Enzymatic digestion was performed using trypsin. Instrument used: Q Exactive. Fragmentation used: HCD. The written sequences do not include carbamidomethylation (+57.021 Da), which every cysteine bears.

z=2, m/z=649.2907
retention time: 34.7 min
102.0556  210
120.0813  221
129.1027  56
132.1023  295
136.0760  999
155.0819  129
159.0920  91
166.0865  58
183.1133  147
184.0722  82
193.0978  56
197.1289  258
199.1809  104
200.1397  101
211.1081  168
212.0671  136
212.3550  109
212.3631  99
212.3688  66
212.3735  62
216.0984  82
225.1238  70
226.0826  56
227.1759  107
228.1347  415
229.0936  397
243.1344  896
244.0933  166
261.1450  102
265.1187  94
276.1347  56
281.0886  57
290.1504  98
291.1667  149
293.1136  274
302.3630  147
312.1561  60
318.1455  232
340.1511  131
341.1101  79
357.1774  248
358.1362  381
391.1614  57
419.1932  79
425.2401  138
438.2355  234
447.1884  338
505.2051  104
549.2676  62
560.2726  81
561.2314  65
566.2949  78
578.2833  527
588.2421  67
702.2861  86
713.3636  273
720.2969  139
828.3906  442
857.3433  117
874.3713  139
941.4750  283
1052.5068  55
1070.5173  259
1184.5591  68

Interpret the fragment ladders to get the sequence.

Since the precursor at m/z 649.2907 has charge 2+, its neutral mass is 1296.567 Da.

Here is the y series, read from the C-terminus and starting from water plus a proton (19.018):
y1 132.1023: +113.0845 = L/I
y2 261.1450: +129.0427 = E
y? 578.2833: +317.1383 = a gap, perhaps M + W
Last y -> MH+ (whole peptide): 719.29 = a stretch that the mass alone does not identify

The b-ion series, read from the N-terminus, with a start of 1.007 (one proton):
b2 229.0936: +228.0863 = a gap, perhaps M + P, or N + N
b3 358.1362: +129.0426 = E
b4 505.2051: +147.0689 = F
b6 720.2969: +215.0918 = a gap, perhaps N + T, or Q + S
b8 874.3713: +154.0744 = a gap, perhaps G + P
From the last b ion to the whole peptide (MH+, less water): 405.19 = a stretch that the mass alone does not identify

Between the cleavages of b 874.3713 and y 261.1450, by the precursor mass: 163.07 = Y

Reading, N- to C-terminus: [228.0863 Da]EF[215.0918 Da][154.0744 Da]YEL (unresolved stretches are given as masses). L is written for L/I.

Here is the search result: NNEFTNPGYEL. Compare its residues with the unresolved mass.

NN accounts for the 228.0863 gap (calc. 228.086).
TN accounts for the 215.0918 gap (calc. 215.091).
PG accounts for the 154.0744 gap (calc. 154.074).
Whole peptide: calculated 1296.562 Da, measured 1296.567.

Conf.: 99%
Peak annotations: 132.1023: y1+, 261.1450: y2+, 578.2833: y5+, 229.0936: b2+, 358.1362: b3+, 505.2051: b4+, 720.2969: b6+, 874.3713: b8+, 243.1344: y2-H2O+, 560.2726: y5-H2O+, 212.0671: b2-NH3+, 341.1101: b3-NH3+, 588.2421: b5-H2O+, 702.2861: b6-H2O+, 857.3433: b8-NH3+, 155.0819: internal PG, 216.0984: internal TN, 226.0826: internal NE-H2O, 244.0933: internal NE, 265.1187: internal YE-CO, 293.1136: internal YE, 318.1455: internal PGY, 391.1614: internal NEF, 447.1884: internal PGYE, 102.0556: imm(E), 120.0813: imm(F), 136.0760: imm(Y)